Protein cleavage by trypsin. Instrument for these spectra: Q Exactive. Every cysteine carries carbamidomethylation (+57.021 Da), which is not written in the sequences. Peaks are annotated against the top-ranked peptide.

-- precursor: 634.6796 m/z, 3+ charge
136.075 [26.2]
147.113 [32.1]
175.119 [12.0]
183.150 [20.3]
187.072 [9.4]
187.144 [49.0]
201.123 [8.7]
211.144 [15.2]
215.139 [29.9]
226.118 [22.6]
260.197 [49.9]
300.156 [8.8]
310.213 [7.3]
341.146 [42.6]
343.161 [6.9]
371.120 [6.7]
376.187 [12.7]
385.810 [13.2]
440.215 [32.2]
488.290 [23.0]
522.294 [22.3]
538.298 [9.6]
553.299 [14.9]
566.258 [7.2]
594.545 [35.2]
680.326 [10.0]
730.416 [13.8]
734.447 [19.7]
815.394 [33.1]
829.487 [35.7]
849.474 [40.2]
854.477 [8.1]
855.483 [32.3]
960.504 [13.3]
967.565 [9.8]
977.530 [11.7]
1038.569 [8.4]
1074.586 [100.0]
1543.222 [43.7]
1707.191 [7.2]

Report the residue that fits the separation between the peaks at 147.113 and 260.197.
Subtraction gives 113.084, which matches the residue mass of leucine or isoleucine (L/I) (113.084).

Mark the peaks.
1074.586: y9
260.197: y2
187.144: a2
341.146: int. PQD
849.474: y7
440.215: int. PQDV
147.113: y1
215.139: b2
226.118: int. PQ
522.294: y4
183.150: int. IP-CO
734.447: y6
211.144: int. IP
553.299: int. PQDVI
960.504: y8-NH3
376.187: int. IFD
977.530: y8
187.072: int. GE
300.156: int. GEI
201.123: int. IS
310.213: b3-H2O
343.161: int. QDV

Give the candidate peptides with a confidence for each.
TLISNGEIPQDVIFDIK [0.99]

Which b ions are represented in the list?
b2.

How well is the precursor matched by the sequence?
Error +1.2 ppm vs. calculated m/z 634.6788.

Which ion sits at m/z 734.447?
At m/z 734.447 the ion is y6, which denotes the last 6 residues (VIFDIK), charge 1+.

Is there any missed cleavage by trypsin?
Count: 0.